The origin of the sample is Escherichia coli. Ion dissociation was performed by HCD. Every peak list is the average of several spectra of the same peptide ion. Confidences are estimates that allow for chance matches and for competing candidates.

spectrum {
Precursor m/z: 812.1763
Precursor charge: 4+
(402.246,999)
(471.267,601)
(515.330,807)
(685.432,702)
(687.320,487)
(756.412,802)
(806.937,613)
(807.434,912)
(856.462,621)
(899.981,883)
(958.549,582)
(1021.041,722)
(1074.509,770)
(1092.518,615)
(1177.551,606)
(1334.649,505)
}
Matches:
#1 EYLKLDDNTIEISVTPNRADC(+57.02)LGIIGVAR [0.90]
Calculated monoisotopic mass: 3244.6762 Da
Bonds covered: 11 of 28
Assignments: 402.246 y4; 471.267 y9-NH3(2+); 515.330 y5; 685.432 y7; 756.412 y14(2+); 806.937 y15(2+); 807.434 y15(2+) 13C; 856.462 y16(2+); 899.981 y17(2+); 958.549 y9; 1021.041 y19(2+); 1074.509 b9-H2O; 1092.518 b9; 1334.649 b11